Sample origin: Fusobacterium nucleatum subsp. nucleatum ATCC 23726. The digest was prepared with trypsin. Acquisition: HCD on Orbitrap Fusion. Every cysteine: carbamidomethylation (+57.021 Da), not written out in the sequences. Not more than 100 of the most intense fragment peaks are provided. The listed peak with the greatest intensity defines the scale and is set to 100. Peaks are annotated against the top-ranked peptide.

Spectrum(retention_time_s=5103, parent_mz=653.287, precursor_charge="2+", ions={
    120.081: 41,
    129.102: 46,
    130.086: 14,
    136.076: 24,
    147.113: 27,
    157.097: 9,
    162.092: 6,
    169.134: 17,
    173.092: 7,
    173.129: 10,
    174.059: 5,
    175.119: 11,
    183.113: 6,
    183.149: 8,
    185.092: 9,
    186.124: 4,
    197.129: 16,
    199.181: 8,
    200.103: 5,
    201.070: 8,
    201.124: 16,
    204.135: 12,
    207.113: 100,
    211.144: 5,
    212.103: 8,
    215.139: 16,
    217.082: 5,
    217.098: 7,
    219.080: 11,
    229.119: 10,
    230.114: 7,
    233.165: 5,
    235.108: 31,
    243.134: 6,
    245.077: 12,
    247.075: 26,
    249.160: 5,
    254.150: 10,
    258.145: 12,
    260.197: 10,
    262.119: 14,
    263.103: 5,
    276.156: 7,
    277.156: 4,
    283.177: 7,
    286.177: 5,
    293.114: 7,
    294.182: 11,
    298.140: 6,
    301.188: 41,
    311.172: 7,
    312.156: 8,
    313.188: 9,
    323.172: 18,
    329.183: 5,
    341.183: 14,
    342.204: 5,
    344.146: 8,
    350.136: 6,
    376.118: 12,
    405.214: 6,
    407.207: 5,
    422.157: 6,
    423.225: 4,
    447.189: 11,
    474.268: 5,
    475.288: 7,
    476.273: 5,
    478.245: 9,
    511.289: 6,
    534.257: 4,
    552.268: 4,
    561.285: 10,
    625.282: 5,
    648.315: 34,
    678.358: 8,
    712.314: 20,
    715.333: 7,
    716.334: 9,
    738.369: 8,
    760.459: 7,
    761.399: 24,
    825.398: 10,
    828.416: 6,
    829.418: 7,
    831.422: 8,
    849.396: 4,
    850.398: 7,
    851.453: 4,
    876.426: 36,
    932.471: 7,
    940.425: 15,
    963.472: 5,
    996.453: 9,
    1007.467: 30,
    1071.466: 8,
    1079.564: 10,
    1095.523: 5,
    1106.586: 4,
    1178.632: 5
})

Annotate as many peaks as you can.
175.119 y1 +R, 407.207 y3 +TM, 478.245 y4 +A, 625.282 y5 +M(+15.99), 712.314 y6 +S, 825.398 y7 +L, 940.425 y8 +D, 1071.466 y9 +M, 235.108 b2 +SF, 561.285 y5-CH4SO, 648.315 y6-CH4SO, 761.399 y7-CH4SO, 876.426 y8-CH4SO, 1007.467 y9-CH4SO, 217.098 b2-H2O, 207.113 a2, 447.189 internal MDLS, 120.081 imm. F

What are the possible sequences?
SFMDLSM(+15.99)ATMR
Confidence: 98%
Also possible: none found
Likely co-fragmented peptide: MDEVIYEEFK, 2+, precursor 651.80. Ions: 147.113 y1, 247.075 b2, 294.182 y2, 376.118 b3, 423.225 y3, 552.268 y4, 715.333 y5, 828.416 y6